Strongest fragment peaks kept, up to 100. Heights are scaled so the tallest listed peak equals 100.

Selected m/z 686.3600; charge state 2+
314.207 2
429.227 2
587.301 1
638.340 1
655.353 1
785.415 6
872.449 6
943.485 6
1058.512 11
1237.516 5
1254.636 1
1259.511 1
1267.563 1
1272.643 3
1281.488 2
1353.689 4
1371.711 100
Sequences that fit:
- VK[hydroxyisobutyryl]DASPNQVAEK, probability 40%
- other, probability 60%
Ions assigned: 785.415 (y7), 872.449 (y8 +S), 943.485 (y9 +A), 1058.512 (y10 +D), 1272.643 (y11 +K[hydroxyisobutyryl]), 314.207 (b2 +VK[hydroxyisobutyryl]), 587.301 (b5 +DAS), 1254.636 (y11-H2O), 1371.711 (prec)

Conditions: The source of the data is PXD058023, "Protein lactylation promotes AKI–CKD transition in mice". Derived from Mus musculus. Digestion: trypsin. What were the spectra measured on? timsTOF Pro. Note that fragments of known charge are reported as if singly charged.